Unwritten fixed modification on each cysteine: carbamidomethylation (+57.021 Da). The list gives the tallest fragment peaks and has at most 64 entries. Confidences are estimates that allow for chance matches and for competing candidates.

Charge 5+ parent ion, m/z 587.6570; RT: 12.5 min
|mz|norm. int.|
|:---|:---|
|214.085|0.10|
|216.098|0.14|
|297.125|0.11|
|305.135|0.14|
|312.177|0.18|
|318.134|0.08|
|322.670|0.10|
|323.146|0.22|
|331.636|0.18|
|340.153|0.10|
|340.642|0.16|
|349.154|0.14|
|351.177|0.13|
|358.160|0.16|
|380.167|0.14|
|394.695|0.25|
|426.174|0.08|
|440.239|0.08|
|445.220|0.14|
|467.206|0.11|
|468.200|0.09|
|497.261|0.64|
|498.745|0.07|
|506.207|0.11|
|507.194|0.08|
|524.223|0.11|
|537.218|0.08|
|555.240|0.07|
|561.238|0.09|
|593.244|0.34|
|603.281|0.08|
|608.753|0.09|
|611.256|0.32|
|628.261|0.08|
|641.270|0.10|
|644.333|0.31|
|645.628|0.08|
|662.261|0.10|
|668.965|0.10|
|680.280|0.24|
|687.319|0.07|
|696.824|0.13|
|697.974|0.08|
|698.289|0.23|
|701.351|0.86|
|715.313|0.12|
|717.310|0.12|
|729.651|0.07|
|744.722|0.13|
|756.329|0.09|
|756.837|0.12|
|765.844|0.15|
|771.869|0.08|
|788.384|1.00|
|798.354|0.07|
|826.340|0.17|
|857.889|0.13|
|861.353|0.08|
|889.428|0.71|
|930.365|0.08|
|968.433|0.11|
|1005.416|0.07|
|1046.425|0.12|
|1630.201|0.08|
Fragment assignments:
y2 +HR: 312.177
y3 +Q: 440.239
y4 +G: 497.261
y5 +F: 644.333
y5^2+: 322.670
y6 +G: 701.351
y6^2+: 351.177
y7 +S: 788.384
y7^2+: 394.695
y8 +T: 889.428
y8^2+: 445.220
y14^2+: 696.824
y17^2+ +GQH: 857.889
y19^3+ +GY: 645.628
b3 +GQH: 323.146
b4 +G: 380.167
b5 +S: 467.206
b6 +G: 524.223
b7 +S: 611.256
b8 +S: 698.289
b9 +Q: 826.340
y15-H2O^2+: 756.329
y15-NH3^2+: 756.837
b3-H2O: 305.135
b6-H2O: 506.207
b6-NH3: 507.194
b7-H2O: 593.244
b7-H2O^2+: 297.125
b8-H2O: 680.280
b8-H2O^2+: 340.642
a9: 798.354
int. SQ: 216.098
int. YGQ: 349.154
Leading candidate: GQHGSGSSQSSGYGQHGSSSGQTSGFGQHR (99%)
PTMs: none
Formula: C116H172N44O47
Calculated mass: 2933.2421 Da
Mass error: +2.2 ppm
Matched intensity: 72%
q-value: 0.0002
Protein match: Filaggrin-2 (FLG2, Q5D862)
Protein positions: 846-875
Taxon: Homo sapiens
Cleavage: one end was not made by the enzyme
Stretches of unproven order: G1-H3, G12-Y13, G14-H16, G17-Q22, H29-R30

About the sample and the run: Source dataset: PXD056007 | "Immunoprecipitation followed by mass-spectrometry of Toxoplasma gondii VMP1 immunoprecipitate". The sample is from Toxoplasma gondii RH. Sample conditions: strain: RH TIR1; material: tachyzoites grown in human foreskin fibroblasts; genotype: VMP1 auxin-inducible degron, HA-tagged; treatment: no auxin (IAA); time: 48 h post-infection; extract: anti-HA immunoprecipitate. Peptides were produced with trypsin as the protease. MS2 spectra: HCD, acquired on Q Exactive HF.